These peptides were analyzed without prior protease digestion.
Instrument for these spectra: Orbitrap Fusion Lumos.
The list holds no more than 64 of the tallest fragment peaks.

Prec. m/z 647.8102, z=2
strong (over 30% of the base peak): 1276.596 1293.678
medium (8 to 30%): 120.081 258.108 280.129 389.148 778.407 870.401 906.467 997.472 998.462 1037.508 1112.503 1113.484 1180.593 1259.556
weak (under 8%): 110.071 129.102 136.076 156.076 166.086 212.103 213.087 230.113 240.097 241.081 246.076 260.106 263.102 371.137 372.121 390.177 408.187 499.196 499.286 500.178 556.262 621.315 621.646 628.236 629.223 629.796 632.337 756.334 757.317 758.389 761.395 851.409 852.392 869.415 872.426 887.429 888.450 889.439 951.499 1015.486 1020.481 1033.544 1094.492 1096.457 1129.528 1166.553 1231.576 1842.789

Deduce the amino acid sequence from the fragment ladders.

Precursor m/z = 647.8102, charge = 2+, neutral mass = 1293.606 Da.

y series read C-terminus first; origin at water plus a proton (19.018):
y1 166.086: +147.068 = F
y2 280.129: +114.043 = N
y3 408.187: +128.058 = Q
y(n) 778.407: +370.220 = a gap, left open
y(n) 906.467: +128.060 = Q
y(n) 1037.508: +131.041 = M
y(n) 1166.553: +129.045 = E
From: last y ion; to: whole peptide (MH+); difference: 128.06 = Q

b ions: N-terminus first, starting mass one proton (1.007):
b2 258.108: +257.101 = a gap that could be A + W, or E + Q
b3 389.148: +131.040 = M
b(n) 887.429: +498.281 = a gap, left open
b(n) 1015.486: +128.057 = Q
b(n) 1129.528: +114.042 = N
Subtract the last b ion from the whole peptide (MH+, less water): 147.07 = F

The steps fix QEMQ[370.220 Da]QNF, where a mass stands for residues that they leave open.

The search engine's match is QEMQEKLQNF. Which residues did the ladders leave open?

370.220: EKL, 370.222 by calculation
Calculated mass 1293.602 Da; observed 1293.606 Da.

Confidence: 99%
Matched peaks: 1037.508 (y8); 258.108 (b2); 998.462 (b8-NH3); 778.407 (y6); 870.401 (b7-NH3); 120.081 (Imm-F); 1112.503 (b9-NH3); 280.129 (y2); 997.472 (b8-H2O); 389.148 (b3); 906.467 (y7); 166.086 (y1); 263.102 (y2-NH3); 889.439 (y7-NH3); 230.113 (a2); 629.223 (b5-NH3); 1015.486 (b8); 1129.528 (b9); 372.121 (b3-NH3); 240.097 (b2-H2O); 241.081 (b2-NH3); 1020.481 (y8-NH3); 628.236 (b5-H2O); 260.106 (int MQ); 887.429 (b7); 888.450 (y7-H2O); 1166.553 (y9); 756.334 (b6-H2O); 757.317 (b6-NH3); 371.137 (b3-H2O); 500.178 (b4-NH3); 869.415 (b7-H2O); 499.196 (b4-H2O); 390.177 (y3-H2O); 556.262 (b9-H2O++); 408.187 (y3); 499.286 (int QEKL); 632.337 (y5-NH3)